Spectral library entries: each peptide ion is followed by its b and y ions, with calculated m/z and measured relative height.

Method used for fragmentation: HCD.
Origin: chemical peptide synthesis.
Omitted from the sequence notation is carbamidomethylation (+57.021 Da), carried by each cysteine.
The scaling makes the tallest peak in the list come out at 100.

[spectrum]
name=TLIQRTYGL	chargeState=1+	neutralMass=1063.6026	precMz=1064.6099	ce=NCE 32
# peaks
215.139 45 [b2]
328.223 24 [b3]
609.336 16 [y5]
612.383 100 [b5]
713.430 28 [b6]
737.394 16 [y6]
876.494 29 [b7]
933.515 31 [b8]

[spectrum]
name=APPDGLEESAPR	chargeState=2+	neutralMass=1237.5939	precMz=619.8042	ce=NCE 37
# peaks
169.097 22 [b2]
175.119 4 [y1]
272.172 7 [y2]
343.209 3 [y3]
430.241 13 [y4]
535.759 21 [y10²⁺]
559.283 14 [y5]
584.286 67 [y11²⁺]
688.326 15 [y6]
801.410 4 [y7]
858.432 43 [y8]
896.400 1 [b9]
973.458 21 [y9]
1070.511 100 [y10]
1167.564 1 [y11]

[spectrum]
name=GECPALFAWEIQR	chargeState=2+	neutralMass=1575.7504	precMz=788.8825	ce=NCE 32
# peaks
175.119 7 [y1]
187.071 11 [b2]
303.178 7 [y2]
347.102 22 [b3]
416.262 12 [y3]
515.192 4 [b5]
545.304 14 [y4]
615.835 10 [y10²⁺]
628.276 5 [b6]
695.850 8 [y11²⁺]
731.383 28 [y5]
775.344 3 [b7]
802.421 52 [y6]
846.381 2 [b8]
949.489 88 [y7]
1062.573 34 [y8]
1133.610 17 [y9]
1230.663 100 [y10]
1390.694 3 [y11]

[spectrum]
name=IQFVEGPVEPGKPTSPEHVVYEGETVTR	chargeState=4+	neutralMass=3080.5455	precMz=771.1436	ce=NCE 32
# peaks
175.119 7 [y1]
242.150 94 [b2]
276.167 2 [y2]
389.218 31 [b3]
476.283 9 [y4]
488.287 3 [b4]
600.964 2 [y16³⁺]
605.325 3 [y5]
617.329 1 [b5]
645.328 13 [y11²⁺]
662.347 26 [y6]
674.351 2 [b6]
695.020 10 [y19³⁺]
738.034 1 [y20³⁺]
758.376 18 [y13²⁺]
771.057 3 [y21³⁺]
791.389 21 [y7]
801.892 4 [y14²⁺]
803.408 14 [y22³⁺]
807.409 1 [b22³⁺]
822.415 28 [y23³⁺]
832.438 1 [b16²⁺]
852.415 2 [y15²⁺]
865.429 27 [y24³⁺]
869.431 3 [b24³⁺]
898.452 10 [y25³⁺]
900.942 47 [y16²⁺]
936.136 1 [b26³⁺]
947.475 22 [y26³⁺]
954.453 49 [y8]
964.989 3 [y17²⁺]
965.489 6 [b18²⁺]
993.500 9 [y18²⁺]
1042.026 100 [y19²⁺]
1053.521 66 [y9]
1106.548 14 [y20²⁺]
1152.589 22 [y10]
1153.589 12 [b11]
1156.082 4 [y21²⁺]
1204.608 11 [y22²⁺]
1233.119 13 [y23²⁺]
1289.648 9 [y11]
1297.640 9 [y24²⁺]
1515.744 6 [y13]
1602.776 1 [y14]
1800.876 5 [y16]

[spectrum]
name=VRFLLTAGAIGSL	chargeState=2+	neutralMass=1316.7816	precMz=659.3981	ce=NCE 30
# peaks
132.102 34 [y1]
219.134 41 [y2]
256.177 3 [b2]
276.155 17 [y3]
389.239 12 [y4]
401.253 2 [b7²⁺]
403.245 2 [b3]
429.763 19 [b8²⁺]
465.282 15 [b9²⁺]
516.329 6 [b4]
517.298 2 [y6]
521.824 1 [b10²⁺]
550.335 3 [b11²⁺]
588.335 1 [y7]
593.851 1 [b12²⁺]
629.413 16 [b5]
689.383 1 [y8]
730.461 9 [b6]
801.498 11 [b7]
858.520 30 [b8]
929.557 100 [b9]
1042.641 43 [b10]
1099.662 24 [b11]
1186.694 5 [b12]